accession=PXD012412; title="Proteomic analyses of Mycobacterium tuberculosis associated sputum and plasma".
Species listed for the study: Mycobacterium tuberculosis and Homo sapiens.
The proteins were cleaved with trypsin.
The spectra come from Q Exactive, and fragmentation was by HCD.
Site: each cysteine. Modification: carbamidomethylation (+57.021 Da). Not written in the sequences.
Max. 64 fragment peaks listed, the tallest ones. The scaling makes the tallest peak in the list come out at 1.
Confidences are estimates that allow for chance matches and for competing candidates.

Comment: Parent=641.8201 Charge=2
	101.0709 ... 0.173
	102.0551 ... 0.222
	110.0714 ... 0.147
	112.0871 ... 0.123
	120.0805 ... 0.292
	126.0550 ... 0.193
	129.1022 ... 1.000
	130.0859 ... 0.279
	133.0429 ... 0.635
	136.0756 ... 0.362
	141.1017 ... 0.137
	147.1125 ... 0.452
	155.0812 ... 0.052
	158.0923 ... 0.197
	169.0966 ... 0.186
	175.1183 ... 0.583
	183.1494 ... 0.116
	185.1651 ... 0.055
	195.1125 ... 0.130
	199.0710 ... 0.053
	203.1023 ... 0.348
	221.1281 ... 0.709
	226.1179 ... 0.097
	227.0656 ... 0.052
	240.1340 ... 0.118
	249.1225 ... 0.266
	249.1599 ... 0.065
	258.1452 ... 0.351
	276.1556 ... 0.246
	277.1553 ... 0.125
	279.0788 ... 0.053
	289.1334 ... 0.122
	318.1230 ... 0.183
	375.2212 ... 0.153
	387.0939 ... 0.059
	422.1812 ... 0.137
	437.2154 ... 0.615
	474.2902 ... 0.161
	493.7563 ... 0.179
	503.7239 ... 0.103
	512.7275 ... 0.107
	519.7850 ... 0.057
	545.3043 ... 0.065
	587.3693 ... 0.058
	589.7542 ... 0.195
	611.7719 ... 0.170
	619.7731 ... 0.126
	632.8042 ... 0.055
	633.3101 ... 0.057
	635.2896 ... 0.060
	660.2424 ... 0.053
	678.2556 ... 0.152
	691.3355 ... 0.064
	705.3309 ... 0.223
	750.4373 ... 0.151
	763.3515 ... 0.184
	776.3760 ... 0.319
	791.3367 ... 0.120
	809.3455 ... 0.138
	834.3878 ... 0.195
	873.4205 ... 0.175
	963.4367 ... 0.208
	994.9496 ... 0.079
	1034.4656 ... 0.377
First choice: EDCKYIVVEK
Assignment confidence: almost certain
PTMs: only the fixed ones
Molecular formula: C56H91N13O19S
Explained intensity: 36%
Cleavages seen: 7 of 9
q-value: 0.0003
Protein: Beta-microseminoprotein (MSMB, P08118)
Organism: Homo sapiens
Measured neutral mass: 1281.626 Da
Marked peaks: 102.0551 [a1] | 129.1022 [y1-H2O] | 130.0859 [y1-NH3] | 133.0429 [imm. C(cam)] | 136.0756 [imm. Y] | 147.1125 [y1] | 227.0656 [b2-H2O] | 258.1452 [y2-H2O] | 276.1556 [y2] | 375.2212 [y3] | 387.0939 [b3-H2O] | 474.2902 [y4] | 519.7850 [y8(2+)] | 587.3693 [y5] | 633.3101 [p-NH3(2+)] | 678.2556 [b5-H2O] | 750.4373 [y6] | 791.3367 [b6-H2O] | 809.3455 [b6]